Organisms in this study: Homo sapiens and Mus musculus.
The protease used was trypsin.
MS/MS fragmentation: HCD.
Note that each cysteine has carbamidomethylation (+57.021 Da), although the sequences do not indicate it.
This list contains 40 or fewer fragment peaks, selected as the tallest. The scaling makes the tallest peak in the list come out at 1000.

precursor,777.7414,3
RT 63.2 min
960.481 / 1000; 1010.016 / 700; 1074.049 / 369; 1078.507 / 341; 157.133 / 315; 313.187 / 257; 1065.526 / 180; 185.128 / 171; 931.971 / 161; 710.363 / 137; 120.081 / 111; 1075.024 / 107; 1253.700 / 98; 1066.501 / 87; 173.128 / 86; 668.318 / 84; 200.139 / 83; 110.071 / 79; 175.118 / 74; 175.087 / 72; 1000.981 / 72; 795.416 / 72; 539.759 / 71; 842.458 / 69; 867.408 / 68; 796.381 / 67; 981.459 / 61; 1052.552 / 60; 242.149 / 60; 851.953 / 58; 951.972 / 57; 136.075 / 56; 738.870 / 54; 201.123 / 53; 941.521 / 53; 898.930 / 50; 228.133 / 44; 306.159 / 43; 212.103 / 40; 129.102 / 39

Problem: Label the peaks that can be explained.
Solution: y1 at 175.118, y5 at 668.318, y6 at 796.381, y7 at 867.408, y8 at 981.459, y9 at 1078.507, y9++ at 539.759, y12++ at 738.870, y13++ at 795.416, y14++ at 851.953, y15++ at 931.971, y16++ at 960.481, y17++ at 1010.016, y18++ at 1074.049, b2 at 185.128, b3 at 313.187, b11 at 1253.700, y16-NH3++ at 951.972, y18-NH3++ at 1065.526, a2 at 157.133, int QV-CO at 200.139, int PN at 212.103, int QV at 228.133, int LQ at 242.149, Y immonium at 136.075

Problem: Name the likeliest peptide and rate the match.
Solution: ALQVGCLLRLEPNAQAQMYR (confidence 99%)

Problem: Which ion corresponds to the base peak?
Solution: That peak, m/z 960.481, is y16++: the last 16 residues (GCLLRLEPNAQAQMYR), charge 2+.

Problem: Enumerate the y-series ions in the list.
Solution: y1, y5, y6, y7, y8, y9, y12, y13, y14, y15, y16, y17 and y18.

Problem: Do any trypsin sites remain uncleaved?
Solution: The enzyme failed to cut after R9, giving a count of 1.

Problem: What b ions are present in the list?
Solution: b2, b3 and b11.